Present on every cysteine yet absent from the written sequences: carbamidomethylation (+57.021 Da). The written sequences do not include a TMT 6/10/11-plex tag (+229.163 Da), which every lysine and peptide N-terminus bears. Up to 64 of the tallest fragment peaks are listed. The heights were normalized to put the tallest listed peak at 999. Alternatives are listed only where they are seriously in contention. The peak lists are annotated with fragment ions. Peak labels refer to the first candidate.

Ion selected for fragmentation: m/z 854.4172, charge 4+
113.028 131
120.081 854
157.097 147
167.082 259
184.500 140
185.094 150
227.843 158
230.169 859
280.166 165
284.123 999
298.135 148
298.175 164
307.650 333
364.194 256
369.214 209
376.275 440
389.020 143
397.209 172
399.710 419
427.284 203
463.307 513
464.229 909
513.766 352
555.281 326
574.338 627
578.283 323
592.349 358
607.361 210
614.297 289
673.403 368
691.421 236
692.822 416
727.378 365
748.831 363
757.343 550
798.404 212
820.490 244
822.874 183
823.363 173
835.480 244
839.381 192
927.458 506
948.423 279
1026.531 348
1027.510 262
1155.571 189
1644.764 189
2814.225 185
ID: unidentified
Precursor neutral mass: 3413.640 Da

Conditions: The biological material was derived from Homo sapiens. Conditions of this sample: material: vitreous humor. Digestion enzyme: trypsin. Acquisition details: instrument Orbitrap Exploris 480, fragmentation HCD.